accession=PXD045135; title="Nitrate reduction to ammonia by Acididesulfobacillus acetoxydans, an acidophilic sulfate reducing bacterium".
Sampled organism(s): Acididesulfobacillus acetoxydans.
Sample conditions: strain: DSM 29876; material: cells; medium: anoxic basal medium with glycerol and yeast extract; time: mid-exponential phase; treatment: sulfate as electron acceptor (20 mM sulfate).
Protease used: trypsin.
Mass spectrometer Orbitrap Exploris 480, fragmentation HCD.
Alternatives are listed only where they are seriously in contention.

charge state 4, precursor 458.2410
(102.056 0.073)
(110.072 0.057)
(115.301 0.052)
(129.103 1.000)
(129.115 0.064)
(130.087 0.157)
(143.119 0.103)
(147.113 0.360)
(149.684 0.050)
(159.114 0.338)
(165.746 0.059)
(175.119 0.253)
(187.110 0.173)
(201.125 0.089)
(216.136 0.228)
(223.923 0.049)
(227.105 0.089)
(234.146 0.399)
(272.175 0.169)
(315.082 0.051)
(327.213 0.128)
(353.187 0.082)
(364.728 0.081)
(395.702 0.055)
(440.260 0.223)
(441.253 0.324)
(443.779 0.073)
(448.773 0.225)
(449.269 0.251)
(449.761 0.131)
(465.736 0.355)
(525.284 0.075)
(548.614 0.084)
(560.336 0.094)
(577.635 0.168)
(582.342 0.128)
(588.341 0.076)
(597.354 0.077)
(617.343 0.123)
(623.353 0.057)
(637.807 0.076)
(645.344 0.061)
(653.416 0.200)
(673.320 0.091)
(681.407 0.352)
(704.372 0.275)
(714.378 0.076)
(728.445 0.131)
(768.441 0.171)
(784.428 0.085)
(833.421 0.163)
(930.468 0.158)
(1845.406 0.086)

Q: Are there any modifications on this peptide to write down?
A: No, none.

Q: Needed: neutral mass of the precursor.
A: Computed: 1828.935 Da. Method: (m/z − 1.00728) × 4.

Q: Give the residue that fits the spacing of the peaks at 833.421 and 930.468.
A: The distance between the peaks is 97.047, which fits the residue mass of proline (P), 97.053.

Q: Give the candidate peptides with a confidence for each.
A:
1) VSAVKAEAGSPESAGREGK	firm

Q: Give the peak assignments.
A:
| m/z | ion |
|---|---|
| 102.056 | imm. E |
| 129.103 | y1-18 |
| 129.115 | imm. R |
| 130.087 | y1-17 |
| 147.113 | y1 |
| 159.114 | a2 |
| 187.110 | b2 |
| 465.736 | y9^2 |
| 548.614 | y17^3 |
| 577.635 | y18^3 |
| 617.343 | y6 |
| 637.807 | y13^2 |
| 673.320 | y14^2 |
| 704.372 | y7 |
| 833.421 | y8 |
| 930.468 | y9 |

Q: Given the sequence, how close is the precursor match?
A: Compared with the calculated m/z (458.2393), the error amounts to +3.8 ppm.